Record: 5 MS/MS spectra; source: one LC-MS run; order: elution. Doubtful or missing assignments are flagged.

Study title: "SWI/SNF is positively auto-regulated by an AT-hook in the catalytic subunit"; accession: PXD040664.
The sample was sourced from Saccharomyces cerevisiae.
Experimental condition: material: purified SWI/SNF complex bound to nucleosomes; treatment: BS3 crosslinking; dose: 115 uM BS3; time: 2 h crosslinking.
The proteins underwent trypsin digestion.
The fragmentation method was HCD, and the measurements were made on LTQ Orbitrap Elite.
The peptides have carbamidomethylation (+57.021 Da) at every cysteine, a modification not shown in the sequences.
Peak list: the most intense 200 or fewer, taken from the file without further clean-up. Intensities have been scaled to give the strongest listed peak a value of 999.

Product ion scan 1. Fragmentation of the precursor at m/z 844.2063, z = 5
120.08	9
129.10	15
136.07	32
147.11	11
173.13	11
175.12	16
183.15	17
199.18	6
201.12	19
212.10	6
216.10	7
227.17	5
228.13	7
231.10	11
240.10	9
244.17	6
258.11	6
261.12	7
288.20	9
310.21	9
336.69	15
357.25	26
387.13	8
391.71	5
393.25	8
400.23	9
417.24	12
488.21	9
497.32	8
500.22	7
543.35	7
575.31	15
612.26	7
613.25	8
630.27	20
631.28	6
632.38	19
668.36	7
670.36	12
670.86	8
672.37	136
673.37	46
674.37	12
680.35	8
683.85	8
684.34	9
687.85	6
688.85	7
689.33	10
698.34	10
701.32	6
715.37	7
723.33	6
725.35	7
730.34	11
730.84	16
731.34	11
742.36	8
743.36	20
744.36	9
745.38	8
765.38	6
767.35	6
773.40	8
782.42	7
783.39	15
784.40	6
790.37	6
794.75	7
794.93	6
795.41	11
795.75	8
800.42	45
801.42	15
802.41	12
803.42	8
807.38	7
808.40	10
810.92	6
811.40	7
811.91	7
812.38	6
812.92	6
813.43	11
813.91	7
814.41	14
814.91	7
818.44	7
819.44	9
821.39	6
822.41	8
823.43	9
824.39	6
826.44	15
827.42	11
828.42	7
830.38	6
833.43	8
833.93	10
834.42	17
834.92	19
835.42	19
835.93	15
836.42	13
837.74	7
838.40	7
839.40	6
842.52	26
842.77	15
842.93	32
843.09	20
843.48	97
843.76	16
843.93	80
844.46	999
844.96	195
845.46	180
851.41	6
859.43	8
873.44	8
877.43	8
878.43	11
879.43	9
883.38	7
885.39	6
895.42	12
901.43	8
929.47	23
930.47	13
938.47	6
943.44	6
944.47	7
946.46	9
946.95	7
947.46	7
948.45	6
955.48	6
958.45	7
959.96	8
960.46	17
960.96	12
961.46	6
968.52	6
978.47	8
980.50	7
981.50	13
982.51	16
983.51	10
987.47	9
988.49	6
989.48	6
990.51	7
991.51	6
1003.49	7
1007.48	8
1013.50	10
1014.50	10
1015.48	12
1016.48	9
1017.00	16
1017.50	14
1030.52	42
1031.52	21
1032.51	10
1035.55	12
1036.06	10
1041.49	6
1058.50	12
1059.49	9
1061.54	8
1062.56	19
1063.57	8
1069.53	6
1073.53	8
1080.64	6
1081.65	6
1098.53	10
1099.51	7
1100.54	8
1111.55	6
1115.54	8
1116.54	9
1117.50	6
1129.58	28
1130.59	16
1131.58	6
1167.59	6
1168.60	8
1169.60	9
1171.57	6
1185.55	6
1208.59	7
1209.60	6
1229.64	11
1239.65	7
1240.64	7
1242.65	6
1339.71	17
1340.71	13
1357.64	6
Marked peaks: 175.12 (y(1) +R), 288.20 (y(2) +I), 417.24 (y(3) +E), 575.31 (y(5) +SA), 672.37 (y(6) +P), 336.69 (y(6) 2+), 800.42 (y(7) +Q), 929.47 (y(8) +E), 1030.52 (y(9) +T), 1129.58 (y(10) +V), 1242.65 (y(11) +I), 1339.71 (y(12) +P), 670.36 (y(12) 2+), 859.43 (y(15) 2+ +SQY), 1061.54 (y(18) 2+ +KFE), 821.39 (y(37) 5+), 201.12 (b(2) +IS), 630.27 (b(6)), 743.36 (b(7) +I), 830.38 (b(8) +S), 901.43 (b(9) +A), 1015.48 (b(10) +N), 1185.55 (b(22) 2+), 782.42 (y(7)-H2O), 783.39 (y(7)-NH3), 391.71 (y(7)-H2O 2+), 988.49 (y(17)-H2O 2+), 612.26 (b(6)-H2O), 613.25 (b(6)-NH3), 725.35 (b(7)-H2O), 812.38 (b(8)-H2O), 173.13 (a(2)), 987.47 (a(10)), 216.10 (internal NT), 231.10 (internal TE), 240.10 (internal EQ-H2O), 258.11 (internal EQ), 261.12 (internal YP), 310.21 (internal PIV), 668.36 (internal PIVTEQ), 120.08 (immonium F), 136.07 (immonium Y), 670.86 (y(12) 2+ iso1), 673.37 (y(6) iso1), 674.37 (y(6) iso2), 744.36 (b(7) iso1), 784.40 (y(7)-NH3 iso1), 801.42 (y(7) iso1), 930.47 (y(8) iso1), 1016.48 (b(10) iso1), 1031.52 (y(9) iso1), 1032.51 (y(9) iso2), 1130.59 (y(10) iso1), 1340.71 (y(12) iso1)
Top hit: ISN(+0.98)ANEISANTNNTCTISTSKFESQYPIVTEQPSAEIR isolated at M+1
Match probability: 45%
Close rivals: ISN(+0.98)ANEISANTNN(+0.98)TCTISTSKFESQYPIVTEQPSAEIR - 10%; ISN(+0.98)ANEISANTN(+0.98)NTCTISTSKFESQYPIVTEQPSAEIR - 10%; ISNAN(+0.98)EISANTNN(+0.98)TCTISTSKFESQYPIVTEQPSAEIR - 5%

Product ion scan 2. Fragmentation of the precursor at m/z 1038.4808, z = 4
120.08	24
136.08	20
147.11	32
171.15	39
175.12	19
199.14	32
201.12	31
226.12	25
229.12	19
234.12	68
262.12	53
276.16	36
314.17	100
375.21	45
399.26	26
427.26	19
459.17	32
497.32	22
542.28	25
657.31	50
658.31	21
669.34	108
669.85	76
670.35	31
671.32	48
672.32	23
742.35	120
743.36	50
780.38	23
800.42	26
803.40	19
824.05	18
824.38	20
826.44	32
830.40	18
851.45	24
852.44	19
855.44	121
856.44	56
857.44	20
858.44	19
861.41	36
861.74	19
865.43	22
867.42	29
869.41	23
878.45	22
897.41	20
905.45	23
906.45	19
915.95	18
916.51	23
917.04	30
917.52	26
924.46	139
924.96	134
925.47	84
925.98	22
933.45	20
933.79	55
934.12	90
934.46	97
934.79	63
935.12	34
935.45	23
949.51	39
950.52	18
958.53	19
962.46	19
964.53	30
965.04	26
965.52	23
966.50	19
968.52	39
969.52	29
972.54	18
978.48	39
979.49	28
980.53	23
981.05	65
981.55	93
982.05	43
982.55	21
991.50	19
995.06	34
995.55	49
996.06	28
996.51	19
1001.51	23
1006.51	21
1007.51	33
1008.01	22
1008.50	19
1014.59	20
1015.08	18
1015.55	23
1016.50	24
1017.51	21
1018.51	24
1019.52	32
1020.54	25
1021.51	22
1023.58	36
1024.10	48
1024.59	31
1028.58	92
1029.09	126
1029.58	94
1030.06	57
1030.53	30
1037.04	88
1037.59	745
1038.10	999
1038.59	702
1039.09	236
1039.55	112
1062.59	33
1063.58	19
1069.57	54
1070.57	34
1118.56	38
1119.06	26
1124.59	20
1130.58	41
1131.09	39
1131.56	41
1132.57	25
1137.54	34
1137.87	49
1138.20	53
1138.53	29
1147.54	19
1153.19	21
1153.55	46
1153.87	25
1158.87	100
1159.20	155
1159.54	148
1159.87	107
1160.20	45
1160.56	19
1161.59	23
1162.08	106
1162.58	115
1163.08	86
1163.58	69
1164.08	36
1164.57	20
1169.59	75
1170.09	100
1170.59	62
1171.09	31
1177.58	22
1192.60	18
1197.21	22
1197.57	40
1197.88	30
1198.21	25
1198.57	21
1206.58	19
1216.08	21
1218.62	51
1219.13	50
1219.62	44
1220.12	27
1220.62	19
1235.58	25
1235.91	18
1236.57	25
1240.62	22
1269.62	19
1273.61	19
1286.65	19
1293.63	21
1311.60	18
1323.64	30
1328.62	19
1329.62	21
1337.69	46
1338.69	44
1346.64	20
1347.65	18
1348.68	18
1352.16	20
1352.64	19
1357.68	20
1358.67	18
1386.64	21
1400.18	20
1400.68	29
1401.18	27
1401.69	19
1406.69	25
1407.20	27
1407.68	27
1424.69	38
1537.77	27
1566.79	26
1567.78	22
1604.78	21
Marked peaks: 147.11 (y(1) +K), 671.32 (y(6)), 742.35 (y(7) +A), 855.44 (y(8) +L), 968.52 (y(9) +L), 1069.57 (y(10) +T), 1169.59 (y(21) 2+), 199.14 (b(2) +VV), 314.17 (b(3) +D), 427.26 (b(4) +I), 542.28 (b(5) +D), 657.31 (b(6) +D), 201.12 (y(2)-NH3), 171.15 (a(2)), 399.26 (a(4)), 459.17 (internal DIDD), 120.08 (immonium F), 136.08 (immonium Y), 658.31 (b(6) iso1), 672.32 (y(6) iso1), 743.36 (y(7) iso1), 856.44 (y(8) iso1), 857.44 (y(8) iso2), 858.44 (y(8) iso3), 1070.57 (y(10) iso1), 1170.09 (y(21) 2+ iso1), 1170.59 (y(21) 2+ iso2), 1171.09 (y(21) 2+ iso3)
Top hit: VVDIDDPDMMVDSFTMPNISHSNIDYQTLLANSDHAK isolated at M+2
Match probability: 85%
Matched intensity: 13%
From protein: Transcription regulatory protein SNF2 (SNF2, P22082)

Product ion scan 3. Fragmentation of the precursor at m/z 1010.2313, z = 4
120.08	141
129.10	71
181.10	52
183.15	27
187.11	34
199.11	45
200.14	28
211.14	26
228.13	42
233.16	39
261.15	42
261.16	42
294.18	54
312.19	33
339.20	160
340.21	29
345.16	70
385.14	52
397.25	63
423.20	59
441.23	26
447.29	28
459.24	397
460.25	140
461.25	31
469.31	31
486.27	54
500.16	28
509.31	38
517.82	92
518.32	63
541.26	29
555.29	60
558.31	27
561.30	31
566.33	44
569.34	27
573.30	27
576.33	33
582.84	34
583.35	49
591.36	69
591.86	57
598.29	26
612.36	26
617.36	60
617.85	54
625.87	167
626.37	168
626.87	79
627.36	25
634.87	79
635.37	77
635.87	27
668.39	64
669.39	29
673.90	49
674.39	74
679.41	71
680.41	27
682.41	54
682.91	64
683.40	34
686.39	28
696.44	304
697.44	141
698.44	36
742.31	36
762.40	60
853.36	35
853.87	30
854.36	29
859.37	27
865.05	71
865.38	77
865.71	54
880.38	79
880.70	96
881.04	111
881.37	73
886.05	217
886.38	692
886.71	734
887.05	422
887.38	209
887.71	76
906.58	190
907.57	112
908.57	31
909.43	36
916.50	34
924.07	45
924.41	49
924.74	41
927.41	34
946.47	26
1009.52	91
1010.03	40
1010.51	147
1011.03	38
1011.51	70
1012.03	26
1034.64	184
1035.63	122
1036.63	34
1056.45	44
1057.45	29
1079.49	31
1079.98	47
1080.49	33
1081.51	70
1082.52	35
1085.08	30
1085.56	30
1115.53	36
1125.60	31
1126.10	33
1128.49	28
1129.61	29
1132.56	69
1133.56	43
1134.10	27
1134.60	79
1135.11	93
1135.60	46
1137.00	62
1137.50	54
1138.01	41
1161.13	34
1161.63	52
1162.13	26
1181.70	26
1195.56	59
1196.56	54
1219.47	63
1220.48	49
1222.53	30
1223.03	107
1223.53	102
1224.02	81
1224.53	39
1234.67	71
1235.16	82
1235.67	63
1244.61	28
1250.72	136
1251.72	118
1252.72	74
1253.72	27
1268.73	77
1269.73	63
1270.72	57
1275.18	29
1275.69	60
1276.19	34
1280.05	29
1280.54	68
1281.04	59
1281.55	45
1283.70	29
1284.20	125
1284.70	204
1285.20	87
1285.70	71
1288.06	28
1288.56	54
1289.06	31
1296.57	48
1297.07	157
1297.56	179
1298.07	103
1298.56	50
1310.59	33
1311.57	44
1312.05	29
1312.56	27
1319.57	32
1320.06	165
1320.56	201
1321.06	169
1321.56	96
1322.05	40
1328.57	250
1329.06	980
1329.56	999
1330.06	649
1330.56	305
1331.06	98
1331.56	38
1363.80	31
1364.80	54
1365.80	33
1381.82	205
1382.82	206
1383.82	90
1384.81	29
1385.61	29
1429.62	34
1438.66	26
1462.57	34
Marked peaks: 447.29 (y(4)), 576.33 (y(5) +E), 762.40 (y(7) +GE), 909.43 (y(8) +M(+15.99)), 1081.51 (y(10) +AT), 541.26 (y(10) 2+), 1195.56 (y(11) +N), 598.29 (y(11) 2+), 1310.59 (y(12) +N(+0.98)), 1438.66 (y(13) +Q), 1079.98 (y(20) 2+), 1137.00 (y(21) 2+ +N), 1223.03 (y(23) 2+ +GD), 1280.54 (y(24) 2+ +N(+0.98)), 1329.06 (y(25) 2+ +P), 886.38 (y(25) 3+), 1385.61 (y(26) 2+ +L), 924.07 (y(26) 3+), 469.31 (b(4)), 583.35 (b(5) +N), 696.44 (b(6) +L), 397.25 (b(7) 2+ +P), 906.58 (b(8) +L), 1034.64 (b(9) +Q), 517.82 (b(9) 2+), 1181.70 (b(10) +F), 591.36 (b(10) 2+), 1268.73 (b(11) +S), 634.87 (b(11) 2+), 1381.82 (b(12) +L), 1085.08 (b(20) 2+), 129.10 (y(1)-H2O), 1128.49 (y(21)-NH3 2+), 1297.07 (y(25)-CH4SO 2+), 1320.06 (y(25)-H2O 2+), 339.20 (b(3)-NH3), 566.33 (b(5)-NH3), 679.41 (b(6)-NH3), 509.31 (b(9)-NH3 2+), 582.84 (b(10)-NH3 2+), 1250.72 (b(11)-H2O), 625.87 (b(11)-H2O 2+), 626.37 (b(11)-NH3 2+), 1363.80 (b(12)-H2O), 1364.80 (b(12)-NH3), 682.41 (b(12)-H2O 2+), 682.91 (b(12)-NH3 2+), 183.15 (internal LP-CO), 200.14 (internal AK), 211.14 (internal LP), 228.13 (internal LN), 385.14 (internal PN(+0.98)GD), 486.27 (internal PLQF), 573.30 (internal PLQFS), 686.39 (internal PLQFSL), 120.08 (immonium F), 340.21 (b(3)-NH3 iso1), 518.32 (b(9) 2+ iso1), 591.86 (b(10) 2+ iso1), 626.87 (b(11)-NH3 2+ iso1), 635.37 (b(11) 2+ iso1), 635.87 (b(11) 2+ iso2), 683.40 (b(12)-NH3 2+ iso1), 886.71 (y(25) 3+ iso1), 887.05 (y(25) 3+ iso2), 887.38 (y(25) 3+ iso3), 907.57 (b(8) iso1), 908.57 (b(8) iso2), 924.41 (y(26) 3+ iso1), 924.74 (y(26) 3+ iso2), 1035.63 (b(9) iso1), 1036.63 (b(9) iso2), 1080.49 (y(20) 2+ iso1), 1082.52 (y(10) iso1), 1137.50 (y(21) 2+ iso1), 1138.01 (y(21) 2+ iso2), 1196.56 (y(11) iso1), 1223.53 (y(23) 2+ iso1), 1224.02 (y(23) 2+ iso2), 1224.53 (y(23) 2+ iso3), 1251.72 (b(11)-H2O iso1), 1252.72 (b(11)-H2O iso2), 1253.72 (b(11)-H2O iso3), 1269.73 (b(11) iso1), 1270.72 (b(11) iso2), 1281.04 (y(24) 2+ iso1), 1281.55 (y(24) 2+ iso2), 1297.56 (y(25)-CH4SO 2+ iso1), 1298.07 (y(25)-CH4SO 2+ iso2), 1298.56 (y(25)-CH4SO 2+ iso3), 1320.56 (y(25)-H2O 2+ iso1), 1321.06 (y(25)-H2O 2+ iso2), 1321.56 (y(25)-H2O 2+ iso3), 1329.56 (y(25) 2+ iso1), 1330.06 (y(25) 2+ iso2), 1330.56 (y(25) 2+ iso3), 1365.80 (b(12)-NH3 iso1), 1382.82 (b(12) iso1), 1383.82 (b(12) iso2), 1384.81 (b(12) iso3)
Top hit: KLNLNLPLQFSLPN(+0.98)GDNSTTTNTDQN(+0.98)NATM(+15.99)GEETAKK
Match probability: 70%
Close rivals: KLNLNLPLQFSLPN(+0.98)GDNSTTTNTDQNN(+0.98)ATM(+15.99)GEETAKK - 10%; KLNLNLPLQFSLPN(+0.98)GDNSTTTN(+0.98)TDQNNATM(+15.99)GEETAKK - 5%
The doubt is over which residue is modified.
From protein: Transcription regulatory protein SNF12 (SNF12, P53628)

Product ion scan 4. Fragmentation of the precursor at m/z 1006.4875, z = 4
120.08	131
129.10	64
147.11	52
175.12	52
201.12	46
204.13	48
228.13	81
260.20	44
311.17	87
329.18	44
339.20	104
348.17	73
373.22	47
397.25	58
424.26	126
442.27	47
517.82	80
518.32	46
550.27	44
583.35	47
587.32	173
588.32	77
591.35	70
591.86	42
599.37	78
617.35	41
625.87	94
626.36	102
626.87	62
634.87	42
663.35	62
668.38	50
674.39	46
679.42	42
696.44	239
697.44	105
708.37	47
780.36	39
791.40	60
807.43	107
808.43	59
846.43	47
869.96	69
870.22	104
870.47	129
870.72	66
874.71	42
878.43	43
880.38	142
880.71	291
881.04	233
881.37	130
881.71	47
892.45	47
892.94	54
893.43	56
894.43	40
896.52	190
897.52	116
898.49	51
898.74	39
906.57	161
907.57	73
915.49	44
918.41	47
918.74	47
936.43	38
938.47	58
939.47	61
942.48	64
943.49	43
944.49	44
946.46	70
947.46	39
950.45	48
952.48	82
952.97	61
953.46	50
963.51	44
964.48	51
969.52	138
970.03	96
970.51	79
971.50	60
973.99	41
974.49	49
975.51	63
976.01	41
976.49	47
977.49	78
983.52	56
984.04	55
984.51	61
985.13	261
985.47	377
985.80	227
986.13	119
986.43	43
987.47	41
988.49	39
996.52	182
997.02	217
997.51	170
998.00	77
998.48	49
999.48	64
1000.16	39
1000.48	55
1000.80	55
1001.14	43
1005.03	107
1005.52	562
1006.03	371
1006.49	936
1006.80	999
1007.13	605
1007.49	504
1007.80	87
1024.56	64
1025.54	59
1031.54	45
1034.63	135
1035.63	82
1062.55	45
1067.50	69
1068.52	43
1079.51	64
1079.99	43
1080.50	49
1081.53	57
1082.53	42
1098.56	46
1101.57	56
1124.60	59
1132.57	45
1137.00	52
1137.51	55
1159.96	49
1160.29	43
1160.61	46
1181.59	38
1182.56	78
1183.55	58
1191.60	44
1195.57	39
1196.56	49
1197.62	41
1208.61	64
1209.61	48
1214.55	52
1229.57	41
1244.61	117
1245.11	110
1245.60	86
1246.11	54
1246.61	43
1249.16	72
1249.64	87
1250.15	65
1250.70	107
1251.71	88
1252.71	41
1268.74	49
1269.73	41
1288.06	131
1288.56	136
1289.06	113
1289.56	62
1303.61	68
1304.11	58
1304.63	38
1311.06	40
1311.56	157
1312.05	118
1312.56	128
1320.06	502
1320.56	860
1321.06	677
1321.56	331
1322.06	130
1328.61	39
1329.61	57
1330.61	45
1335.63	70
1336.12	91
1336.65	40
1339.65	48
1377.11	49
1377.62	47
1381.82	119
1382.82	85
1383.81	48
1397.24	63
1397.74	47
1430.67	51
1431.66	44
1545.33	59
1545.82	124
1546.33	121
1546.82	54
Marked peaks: 147.11 (y(1) +K), 880.71 (y(25) 3+), 1377.11 (y(26) 2+ +L), 918.41 (y(26) 3+), 583.35 (b(5)), 696.44 (b(6) +L), 397.25 (b(7) 2+ +P), 906.57 (b(8) +L), 1034.63 (b(9) +Q), 517.82 (b(9) 2+), 591.35 (b(10) 2+ +F), 1268.74 (b(11) +S), 634.87 (b(11) 2+), 1381.82 (b(12) +L), 129.10 (y(1)-H2O), 976.49 (y(9)-H2O), 1311.56 (y(25)-H2O 2+), 339.20 (b(3)-NH3), 679.42 (b(6)-NH3), 1250.70 (b(11)-H2O), 625.87 (b(11)-H2O 2+), 626.36 (b(11)-NH3 2+), 975.51 (b(18)-NH3 2+), 1025.54 (b(19)-H2O 2+), 120.08 (immonium F), 518.32 (b(9) 2+ iso1), 591.86 (b(10) 2+ iso1), 626.87 (b(11)-NH3 2+ iso1), 697.44 (b(6) iso1), 881.04 (y(25) 3+ iso1), 881.37 (y(25) 3+ iso2), 881.71 (y(25) 3+ iso3), 907.57 (b(8) iso1), 918.74 (y(26) 3+ iso1), 976.01 (b(18)-NH3 2+ iso1), 977.49 (y(9)-H2O iso1), 1035.63 (b(9) iso1), 1251.71 (b(11)-H2O iso1), 1252.71 (b(11)-H2O iso2), 1269.73 (b(11) iso1), 1382.82 (b(12) iso1), 1383.81 (b(12) iso2)
Top hit: KLNLNLPLQFSLPN(+0.98)GDNSTTTNTDQNNATMGEETAKK isolated at M+2
Match probability: 20%
Close rivals: KLNLNLPLQFSLPNGDNSTTTNTDQN(+0.98)NATMGEETAKK isolated at M+2 - 15%; KLNLNLPLQFSLPNGDNSTTTN(+0.98)TDQNNATMGEETAKK isolated at M+2 - 15%; KLNLNLPLQFSLPNGDNSTTTNTDQNN(+0.98)ATMGEETAKK isolated at M+2 - 15%

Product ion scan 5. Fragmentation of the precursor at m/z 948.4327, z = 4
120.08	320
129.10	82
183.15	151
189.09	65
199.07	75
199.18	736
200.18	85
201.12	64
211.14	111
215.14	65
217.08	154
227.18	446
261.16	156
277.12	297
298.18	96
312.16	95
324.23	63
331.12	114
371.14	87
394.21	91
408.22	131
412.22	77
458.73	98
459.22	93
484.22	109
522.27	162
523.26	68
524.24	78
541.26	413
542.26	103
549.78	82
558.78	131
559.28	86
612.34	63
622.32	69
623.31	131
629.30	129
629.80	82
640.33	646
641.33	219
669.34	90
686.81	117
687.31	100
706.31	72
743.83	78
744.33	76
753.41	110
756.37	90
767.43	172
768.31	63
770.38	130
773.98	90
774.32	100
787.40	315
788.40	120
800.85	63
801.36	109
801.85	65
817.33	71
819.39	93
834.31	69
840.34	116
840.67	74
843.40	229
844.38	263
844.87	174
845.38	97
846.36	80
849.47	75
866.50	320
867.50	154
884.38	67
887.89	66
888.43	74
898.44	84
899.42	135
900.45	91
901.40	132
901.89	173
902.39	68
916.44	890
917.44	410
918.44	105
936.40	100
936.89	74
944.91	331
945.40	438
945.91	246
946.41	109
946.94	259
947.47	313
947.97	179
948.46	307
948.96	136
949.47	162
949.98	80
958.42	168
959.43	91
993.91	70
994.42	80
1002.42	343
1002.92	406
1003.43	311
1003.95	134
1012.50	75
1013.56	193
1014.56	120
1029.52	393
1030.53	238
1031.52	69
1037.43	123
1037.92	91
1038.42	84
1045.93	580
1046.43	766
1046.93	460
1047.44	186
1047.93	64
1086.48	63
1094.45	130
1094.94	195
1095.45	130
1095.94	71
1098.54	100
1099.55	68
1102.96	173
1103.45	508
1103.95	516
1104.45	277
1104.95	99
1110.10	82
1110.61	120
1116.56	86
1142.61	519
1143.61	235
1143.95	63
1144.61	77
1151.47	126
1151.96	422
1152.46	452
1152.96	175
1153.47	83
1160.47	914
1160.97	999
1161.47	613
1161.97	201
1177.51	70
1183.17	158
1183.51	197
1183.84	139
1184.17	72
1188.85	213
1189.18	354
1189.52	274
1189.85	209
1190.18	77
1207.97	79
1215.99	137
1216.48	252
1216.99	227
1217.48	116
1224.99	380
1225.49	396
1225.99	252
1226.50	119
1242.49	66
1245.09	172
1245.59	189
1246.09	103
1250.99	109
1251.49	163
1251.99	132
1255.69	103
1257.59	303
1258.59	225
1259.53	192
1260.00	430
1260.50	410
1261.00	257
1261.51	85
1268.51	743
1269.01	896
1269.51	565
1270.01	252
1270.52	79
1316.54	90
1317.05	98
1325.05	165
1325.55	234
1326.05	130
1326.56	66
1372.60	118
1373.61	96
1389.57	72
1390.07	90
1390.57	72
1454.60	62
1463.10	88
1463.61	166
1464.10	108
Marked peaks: 261.16 (y(2) +NK), 408.22 (y(3) +F), 522.27 (y(4) +N), 669.34 (y(5) +F), 756.37 (y(6) +S), 843.40 (y(7) +S), 958.42 (y(8) +D), 1257.59 (y(11) +GNK), 629.30 (y(11) 2+), 1372.60 (y(12) +N(+0.98)), 686.81 (y(12) 2+), 743.83 (y(13) 2+ +N), 800.85 (y(14) 2+ +N), 901.40 (y(16) 2+ +NS), 944.91 (y(17) 2+ +S), 1002.42 (y(18) 2+ +D), 1045.93 (y(19) 2+ +S), 1103.45 (y(20) 2+ +N(+0.98)), 1160.47 (y(21) 2+ +N), 773.98 (y(21) 3+), 1224.99 (y(22) 2+ +E), 1268.51 (y(23) 2+ +S), 1325.05 (y(24) 2+ +I), 1389.57 (y(25) 2+ +E), 1463.10 (y(26) 2+ +F), 1188.85 (y(32) 3+), 227.18 (b(2) +IL), 324.23 (b(3) +P), 767.43 (b(7)), 866.50 (b(8) +V), 1013.56 (b(9) +F), 1142.61 (b(10) +E), 1255.69 (b(11) +I), 129.10 (y(1)-H2O), 936.40 (y(17)-NH3 2+), 993.91 (y(18)-NH3 2+), 1037.43 (y(19)-NH3 2+), 1094.45 (y(20)-H2O 2+), 1094.94 (y(20)-NH3 2+), 1151.47 (y(21)-H2O 2+), 1151.96 (y(21)-NH3 2+), 1215.99 (y(22)-H2O 2+), 1216.48 (y(22)-NH3 2+), 1260.00 (y(23)-NH3 2+), 1316.54 (y(24)-NH3 2+), 1454.60 (y(26)-NH3 2+), 849.47 (b(8)-NH3), 199.18 (a(2)), 183.15 (internal LP-CO), 189.09 (internal SE-CO), 199.07 (internal SE-H2O), 201.12 (internal LS), 211.14 (internal LP), 217.08 (internal SE), 277.12 (internal FE), 298.18 (internal PLS), 331.12 (internal SNE), 412.22 (internal PLSN), 541.26 (internal PLSNE), 640.33 (internal PLSNEV), 120.08 (immonium F), 200.18 (a(2) iso1), 542.26 (internal PLSNE iso1), 629.80 (y(11) 2+ iso1), 641.33 (internal PLSNEV iso1), 687.31 (y(12) 2+ iso1), 744.33 (y(13) 2+ iso1), 774.32 (y(21) 3+ iso1), 801.36 (y(14) 2+ iso1), 867.50 (b(8) iso1), 901.89 (y(16) 2+ iso1), 902.39 (y(16) 2+ iso2), 936.89 (y(17)-NH3 2+ iso1), 945.40 (y(17) 2+ iso1), 945.91 (y(17) 2+ iso2), 946.41 (y(17) 2+ iso3), 959.43 (y(8) iso1), 994.42 (y(18)-NH3 2+ iso1), 1002.92 (y(18) 2+ iso1), 1014.56 (b(9) iso1), 1037.92 (y(19)-NH3 2+ iso1), 1038.42 (y(19)-NH3 2+ iso2), 1046.43 (y(19) 2+ iso1), 1046.93 (y(19) 2+ iso2), 1047.44 (y(19) 2+ iso3), 1095.45 (y(20)-NH3 2+ iso1), 1095.94 (y(20)-NH3 2+ iso2), 1103.95 (y(20) 2+ iso1), 1104.45 (y(20) 2+ iso2), 1104.95 (y(20) 2+ iso3), 1143.61 (b(10) iso1), 1144.61 (b(10) iso2), 1152.46 (y(21)-NH3 2+ iso1), 1152.96 (y(21)-NH3 2+ iso2), 1153.47 (y(21)-NH3 2+ iso3), 1160.97 (y(21) 2+ iso1), 1161.47 (y(21) 2+ iso2), 1161.97 (y(21) 2+ iso3), 1189.18 (y(32) 3+ iso1), 1189.52 (y(32) 3+ iso2), 1189.85 (y(32) 3+ iso3), 1216.99 (y(22)-NH3 2+ iso1), 1217.48 (y(22)-NH3 2+ iso2), 1225.49 (y(22) 2+ iso1), 1225.99 (y(22) 2+ iso2), 1226.50 (y(22) 2+ iso3), 1258.59 (y(11) iso1), 1260.50 (y(23)-NH3 2+ iso1), 1261.00 (y(23)-NH3 2+ iso2), 1261.51 (y(23)-NH3 2+ iso3), 1269.01 (y(23) 2+ iso1), 1269.51 (y(23) 2+ iso2), 1270.01 (y(23) 2+ iso3), 1317.05 (y(24)-NH3 2+ iso1), 1325.55 (y(24) 2+ iso1), 1326.05 (y(24) 2+ iso2), 1373.61 (y(12) iso1), 1390.07 (y(25) 2+ iso1), 1390.57 (y(25) 2+ iso2), 1463.61 (y(26) 2+ iso1), 1464.10 (y(26) 2+ iso2)
Top hit: ILPLSNEVFEISENN(+0.98)SDSNSNNN(+0.98)GNKDSSFNFNK
Match probability: 50%
Close rivals: ILPLSNEVFEISEN(+0.98)NSDSNSNNN(+0.98)GNKDSSFNFNK - 50%
The doubt is over which residue is modified.
From protein: SWI/SNF chromatin-remodeling complex subunit SWI1 (SWI1, P09547)